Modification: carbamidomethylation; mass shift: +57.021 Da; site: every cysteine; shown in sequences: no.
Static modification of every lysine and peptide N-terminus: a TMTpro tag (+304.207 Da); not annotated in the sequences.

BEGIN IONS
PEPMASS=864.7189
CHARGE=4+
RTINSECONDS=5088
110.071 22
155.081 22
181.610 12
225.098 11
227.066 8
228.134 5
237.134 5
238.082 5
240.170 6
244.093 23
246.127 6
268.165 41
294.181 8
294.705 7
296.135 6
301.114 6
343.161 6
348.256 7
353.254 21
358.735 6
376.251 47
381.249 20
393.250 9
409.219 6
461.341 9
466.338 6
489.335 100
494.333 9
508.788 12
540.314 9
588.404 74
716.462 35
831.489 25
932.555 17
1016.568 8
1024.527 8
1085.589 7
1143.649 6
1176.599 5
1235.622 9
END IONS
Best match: AIVQDQGCLPGLILFMDHPNPPVVHSALL
Estimated probability: 90%
Modified residues: only the fixed ones | Calculated monoisotopic mass: 3454.8430 Da | Share of listed intensity explained: 83% | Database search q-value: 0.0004 | Protein: Armadillo repeat-containing protein 1 (ARMC1, Q9NVT9) | Precursor neutral mass: 3454.846 Da | Peptide ends: one end was not made by the enzyme
Labelled peaks: 489.34 = b2+; 588.40 = b3+; 376.25 = b1+; 268.17 = internal LPG; 716.46 = b4+; 831.49 = b5+; 244.09 = internal QD; 155.08 = internal PG; 110.07 = immonium H; 381.25 = internal LPGL; 932.56 = y9+; 225.10 = internal HS; 393.25 = internal PPVV; 461.34 = a2+; 540.31 = y5+; 494.33 = internal PGLIL; 1016.57 = b7+; 294.18 = internal PPV; 348.26 = a1+; 301.11 = internal DQG; 1143.65 = y11+; 343.16 = internal VQD; 296.14 = internal HSA; 409.22 = internal HSAL; 228.13 = internal VQ; 1176.60 = b8+; 237.13 = internal VH

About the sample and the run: Sample: Homo sapiens. The sample: material: Merkel cell carcinoma cells. Enzymatic digestion was performed using trypsin. MS/MS on Orbitrap Eclipse, fragmentation by HCD.